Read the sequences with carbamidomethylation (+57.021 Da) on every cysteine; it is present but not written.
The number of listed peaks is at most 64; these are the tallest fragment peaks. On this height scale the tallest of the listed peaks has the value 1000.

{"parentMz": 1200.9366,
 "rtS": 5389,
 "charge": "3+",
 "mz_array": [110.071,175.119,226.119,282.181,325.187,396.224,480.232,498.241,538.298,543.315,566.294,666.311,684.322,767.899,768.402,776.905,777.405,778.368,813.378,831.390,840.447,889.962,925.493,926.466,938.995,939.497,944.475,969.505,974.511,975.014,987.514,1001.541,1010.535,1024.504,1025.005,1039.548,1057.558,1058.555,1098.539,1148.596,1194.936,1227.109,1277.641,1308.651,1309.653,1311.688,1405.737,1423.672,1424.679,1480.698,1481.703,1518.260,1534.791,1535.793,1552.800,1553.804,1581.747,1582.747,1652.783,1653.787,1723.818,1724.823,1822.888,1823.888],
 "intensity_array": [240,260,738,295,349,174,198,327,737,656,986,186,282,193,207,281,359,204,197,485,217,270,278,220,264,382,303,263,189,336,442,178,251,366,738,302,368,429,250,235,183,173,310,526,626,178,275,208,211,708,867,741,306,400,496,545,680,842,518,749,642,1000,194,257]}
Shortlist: unidentified
Neutral mass: 3599.788 Da

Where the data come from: Sample species: Homo sapiens. Recorded for this sample: material: recombinant DNMT3A1 (1-427) in complex with H3Kc36me2 nucleosomes; treatment: EDC/sulfo-NHS cross-linking; extract: gel bands above DNMT3A1 1-427, tryptic digest. enzyme=trypsin. The peptides were measured on Orbitrap Fusion Lumos.